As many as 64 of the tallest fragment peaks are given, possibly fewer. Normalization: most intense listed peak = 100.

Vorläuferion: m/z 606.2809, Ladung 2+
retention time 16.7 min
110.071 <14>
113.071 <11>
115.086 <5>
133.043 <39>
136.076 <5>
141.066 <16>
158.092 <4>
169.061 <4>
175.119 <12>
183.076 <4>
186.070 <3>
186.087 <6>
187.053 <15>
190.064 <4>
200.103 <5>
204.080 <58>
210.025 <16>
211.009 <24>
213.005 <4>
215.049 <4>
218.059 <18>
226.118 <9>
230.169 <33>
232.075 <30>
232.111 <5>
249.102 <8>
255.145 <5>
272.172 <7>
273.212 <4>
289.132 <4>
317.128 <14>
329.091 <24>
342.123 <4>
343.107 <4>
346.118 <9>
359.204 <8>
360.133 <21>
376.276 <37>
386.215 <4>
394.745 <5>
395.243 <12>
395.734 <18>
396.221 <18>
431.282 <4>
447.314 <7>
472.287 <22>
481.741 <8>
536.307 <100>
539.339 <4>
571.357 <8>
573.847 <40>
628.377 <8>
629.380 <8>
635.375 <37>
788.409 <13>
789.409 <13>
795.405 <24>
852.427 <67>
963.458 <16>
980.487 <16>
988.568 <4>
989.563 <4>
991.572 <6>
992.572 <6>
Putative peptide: C[Carbamidomethyl]AQGC[Carbamidomethyl]VC[Carbamidomethyl]K[TMT6plex] (confident, 99%)
Mods: carbamidomethylation on C1, carbamidomethylation on C5, carbamidomethylation on C7 and a TMT 6/10/11-plex tag on K8
Formula: C44[13C]4H83N14[15N]O15S3
Precursor mass error: +1.0 ppm
Explained intensity: 56%
Bond coverage: 6 of 7
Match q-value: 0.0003
Precursor neutral mass: 1210.547 Da
Order taken from the database: C1-A2
Fragment assignments: 133.043 [a1] | 158.092 [QG-CO internal] | 186.087 [QG internal] | 190.064 [GC[Carbamidomethyl]-CO internal] | 200.103 [AQ internal] | 204.080 [a2] | 218.059 [GC[Carbamidomethyl] internal] | 230.169 [tag ion] | 232.075 [b2] | 317.128 [GC[Carbamidomethyl]V internal] | 342.123 [b3-H2O] | 343.107 [b3-NH3] | 346.118 [QGC[Carbamidomethyl] internal] | 360.133 [b3] | 376.276 [y1] | 536.307 [y2] | 635.375 [y3] | 795.405 [y4] | 852.427 [y5] | 963.458 [y6-NH3] | 980.487 [y6]

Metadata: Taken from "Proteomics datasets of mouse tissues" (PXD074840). The origin of the sample is Mus musculus. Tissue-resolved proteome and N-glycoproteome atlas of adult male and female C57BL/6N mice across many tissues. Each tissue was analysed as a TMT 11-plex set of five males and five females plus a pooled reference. Sample conditions: strain: C57BL/6N; sex: male and female mixed in TMT set. The digesting enzyme was trypsin. Spectra were acquired by HCD fragmentation; the instrument was Orbitrap Exploris 240.